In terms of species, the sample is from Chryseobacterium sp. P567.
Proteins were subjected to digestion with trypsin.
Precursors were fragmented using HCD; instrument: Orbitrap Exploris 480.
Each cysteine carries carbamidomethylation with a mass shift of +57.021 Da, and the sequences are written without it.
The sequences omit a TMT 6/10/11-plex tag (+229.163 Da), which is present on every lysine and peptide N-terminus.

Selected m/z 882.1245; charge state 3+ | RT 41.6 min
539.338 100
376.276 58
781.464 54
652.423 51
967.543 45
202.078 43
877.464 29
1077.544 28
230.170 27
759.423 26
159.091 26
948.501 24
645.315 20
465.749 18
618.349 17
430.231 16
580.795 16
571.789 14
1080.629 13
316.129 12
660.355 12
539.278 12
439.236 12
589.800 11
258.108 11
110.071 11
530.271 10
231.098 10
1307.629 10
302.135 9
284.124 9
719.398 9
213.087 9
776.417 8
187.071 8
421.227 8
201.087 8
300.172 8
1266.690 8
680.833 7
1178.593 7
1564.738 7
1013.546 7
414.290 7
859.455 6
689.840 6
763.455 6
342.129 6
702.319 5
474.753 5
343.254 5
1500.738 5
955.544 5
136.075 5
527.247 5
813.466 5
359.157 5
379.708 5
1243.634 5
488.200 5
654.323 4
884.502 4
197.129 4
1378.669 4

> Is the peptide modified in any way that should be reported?
Yes, namely oxidation on M4.

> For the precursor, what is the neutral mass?
With 1.00728 as the proton mass, (m/z − 1.00728) × 3 = 2643.352 Da.

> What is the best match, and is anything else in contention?
LAGM(+15.99)TGTAETEAGELWEIYK
Probability correct: 0.99
Lower-ranked matches: none found

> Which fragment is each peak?
y1 +K 376.28 | y2 +Y 539.34 | y3 +I 652.42 | y4 +E 781.46 | y5 +W 967.54 | y6 +L 1080.63 | y8 +GE 1266.69 | b1 +L 343.25 | b2 +A 414.29 | b4 +GM(+15.99) 618.35 | b5 +T 719.40 | b6 +G 776.42 | b7 +T 877.46 | b8 +A 948.50 | b9 +E 1077.54 | b10 +T 1178.59 | b11 +E 1307.63 | b12 +A 1378.67 | b14 +GE 1564.74 | y4-H2O 763.46 | b7-CH4SO 813.47 | b7-H2O 859.46 | b8-CH4SO 884.50 | b9-CH4SO 1013.55 | b11-CH4SO 1243.63 | b14-CH4SO 1500.74 | int. GE 187.07 | int. AE 201.09 | int. ET-H2O 213.09 | int. ET 231.10 | int. EAG 258.11 | int. TAE-H2O 284.12 | int. LW 300.17 | int. TAE 302.14 | int. WE 316.13 | int. GTAE 359.16 | immonium Y 136.08 | immonium W 159.09 | tag ion 230.17